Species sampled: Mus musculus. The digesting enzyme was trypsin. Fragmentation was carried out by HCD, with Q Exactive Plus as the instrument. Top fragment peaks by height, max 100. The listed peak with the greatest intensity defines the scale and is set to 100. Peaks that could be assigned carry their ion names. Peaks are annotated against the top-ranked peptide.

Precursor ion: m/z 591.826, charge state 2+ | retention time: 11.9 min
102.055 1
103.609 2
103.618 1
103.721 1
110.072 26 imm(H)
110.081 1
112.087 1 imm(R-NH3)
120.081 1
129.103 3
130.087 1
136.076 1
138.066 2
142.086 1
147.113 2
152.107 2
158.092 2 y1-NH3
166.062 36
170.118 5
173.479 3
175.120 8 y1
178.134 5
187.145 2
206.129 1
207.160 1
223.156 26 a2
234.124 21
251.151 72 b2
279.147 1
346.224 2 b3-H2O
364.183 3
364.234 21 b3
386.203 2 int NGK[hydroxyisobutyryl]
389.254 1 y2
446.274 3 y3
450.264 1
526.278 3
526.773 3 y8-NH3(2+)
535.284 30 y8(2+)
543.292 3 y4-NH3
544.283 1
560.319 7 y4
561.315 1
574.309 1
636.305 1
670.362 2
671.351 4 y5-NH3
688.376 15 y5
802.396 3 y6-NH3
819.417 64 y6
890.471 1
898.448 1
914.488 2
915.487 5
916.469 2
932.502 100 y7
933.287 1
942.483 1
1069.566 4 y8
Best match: IHLMQNGK[hydroxyisobutyryl]R
ID confidence: 90%
Runners-up: n/a
Modifications: hydroxyisobutyrylation on K8
Molecular formula: C50H87N17O14S
Monoisotopic mass: 1181.6339 Da
Explained intensity: 76%
Order not shown by the fragments: none